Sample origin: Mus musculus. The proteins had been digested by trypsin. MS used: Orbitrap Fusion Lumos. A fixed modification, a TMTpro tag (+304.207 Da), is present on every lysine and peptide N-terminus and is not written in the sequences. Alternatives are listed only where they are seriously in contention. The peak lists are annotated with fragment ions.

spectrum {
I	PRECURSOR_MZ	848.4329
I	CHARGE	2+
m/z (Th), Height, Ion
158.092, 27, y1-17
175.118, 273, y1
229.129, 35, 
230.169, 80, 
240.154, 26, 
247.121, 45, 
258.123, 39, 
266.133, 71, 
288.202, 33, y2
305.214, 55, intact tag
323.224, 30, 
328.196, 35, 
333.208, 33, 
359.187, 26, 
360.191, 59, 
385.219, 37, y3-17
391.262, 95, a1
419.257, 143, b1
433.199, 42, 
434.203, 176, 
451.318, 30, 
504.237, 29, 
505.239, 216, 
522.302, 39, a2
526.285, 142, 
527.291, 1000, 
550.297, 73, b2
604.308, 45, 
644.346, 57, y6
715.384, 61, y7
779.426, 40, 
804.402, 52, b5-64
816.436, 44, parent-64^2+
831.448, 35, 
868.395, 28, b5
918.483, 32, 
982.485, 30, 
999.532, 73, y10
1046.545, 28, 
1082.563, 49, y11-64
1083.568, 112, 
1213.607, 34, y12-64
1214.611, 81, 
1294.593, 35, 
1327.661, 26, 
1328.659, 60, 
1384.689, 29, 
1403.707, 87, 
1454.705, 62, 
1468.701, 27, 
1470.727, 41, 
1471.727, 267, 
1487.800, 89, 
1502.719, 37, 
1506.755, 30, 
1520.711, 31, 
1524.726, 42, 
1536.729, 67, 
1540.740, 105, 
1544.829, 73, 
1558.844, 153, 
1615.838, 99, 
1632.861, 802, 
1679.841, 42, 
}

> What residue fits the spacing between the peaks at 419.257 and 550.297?
With a residue mass of 131.040, methionine (M) matches the gap of 131.040.

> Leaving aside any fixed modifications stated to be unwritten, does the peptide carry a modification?
Yes, it carries oxidation on M3.

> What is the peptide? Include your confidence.
1) NMM(+15.99)GNIAGANNLR (confident, 98%)

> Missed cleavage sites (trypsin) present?
There are none.